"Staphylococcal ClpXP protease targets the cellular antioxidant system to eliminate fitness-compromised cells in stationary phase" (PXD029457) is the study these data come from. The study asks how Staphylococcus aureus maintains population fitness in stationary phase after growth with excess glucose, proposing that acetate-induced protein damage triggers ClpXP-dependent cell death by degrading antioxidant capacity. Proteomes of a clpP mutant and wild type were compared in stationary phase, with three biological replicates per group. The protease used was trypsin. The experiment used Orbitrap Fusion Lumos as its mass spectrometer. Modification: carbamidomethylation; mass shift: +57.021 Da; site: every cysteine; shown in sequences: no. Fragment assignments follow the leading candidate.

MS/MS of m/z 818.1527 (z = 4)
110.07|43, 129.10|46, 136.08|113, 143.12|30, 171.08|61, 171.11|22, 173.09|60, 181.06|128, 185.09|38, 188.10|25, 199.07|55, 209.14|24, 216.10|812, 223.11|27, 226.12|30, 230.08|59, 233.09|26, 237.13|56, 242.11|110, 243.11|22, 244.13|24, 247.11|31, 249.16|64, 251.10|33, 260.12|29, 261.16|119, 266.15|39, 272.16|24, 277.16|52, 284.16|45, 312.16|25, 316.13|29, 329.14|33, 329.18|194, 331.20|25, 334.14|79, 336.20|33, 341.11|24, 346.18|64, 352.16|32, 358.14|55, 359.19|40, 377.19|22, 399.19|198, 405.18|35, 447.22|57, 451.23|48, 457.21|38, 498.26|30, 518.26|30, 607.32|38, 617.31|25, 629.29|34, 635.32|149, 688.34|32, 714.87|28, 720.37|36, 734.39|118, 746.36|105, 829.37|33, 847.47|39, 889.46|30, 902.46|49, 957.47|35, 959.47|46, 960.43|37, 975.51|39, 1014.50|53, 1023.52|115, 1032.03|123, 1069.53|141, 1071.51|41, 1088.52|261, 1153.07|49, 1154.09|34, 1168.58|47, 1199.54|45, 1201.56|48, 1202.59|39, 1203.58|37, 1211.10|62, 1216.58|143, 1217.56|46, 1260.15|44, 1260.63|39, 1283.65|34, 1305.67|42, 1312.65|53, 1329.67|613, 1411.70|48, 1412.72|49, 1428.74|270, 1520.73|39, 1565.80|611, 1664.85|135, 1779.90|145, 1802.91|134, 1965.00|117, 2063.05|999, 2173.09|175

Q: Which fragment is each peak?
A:
  110.07 imm H
  129.10 y1-H2O
  136.08 imm Y
  143.12 int AV-CO
  171.11 int AV
  173.09 int TA
  185.09 int PS
  188.10 a2
  199.07 b2-NH3
  209.14 int VH-CO
  216.10 b2
  223.11 int YS-CO
  226.12 int QP
  230.08 int DN
  237.13 int VH
  242.11 int STA-H2O
  243.11 int NQ
  244.13 y2-NH3
  249.16 int IY-CO
  251.10 int YS
  260.12 int STA
  261.16 y2
  266.15 int PSV-H2O
  272.16 int TAV
  277.16 int IY
  284.16 int PSV
  312.16 b3-NH3
  329.18 b3
  336.20 int VHV
  352.16 int DVH
  358.14 int DNQ
  359.19 int STAV
  399.19 int PSVD
  447.22 y4
  451.23 int VDVH
  457.21 int VDNQ
  498.26 int PSVDV
  518.26 y5
  635.32 int PSVDVH
  688.34 y19 3+
  714.87 y13 2+
  746.36 y7
  902.46 y8
  1023.52 y19-NH3 2+
  1032.03 y19 2+
  1071.51 y10-NH3
  1088.52 y10
  1153.07 y21 2+
  1199.54 y11-NH3
  1201.56 y22-H2O 2+
  1216.58 y11
  1260.15 y23 2+
  1312.65 y12-NH3
  1329.67 y12
  1411.70 y13-NH3
  1412.72 y13-NH3 isotope
  1428.74 y13
  1565.80 y14
  1664.85 y15
  1779.90 y16
  2063.05 y19
  2173.09 y20-H2O

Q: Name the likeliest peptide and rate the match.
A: SQIYSTAVDNQPSVDVHVLQGERPMAADNK
Match probability: 99%
Could also be: n/a

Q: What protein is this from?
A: Chaperone protein DnaK (dnaK, P45554), residues 393 to 422.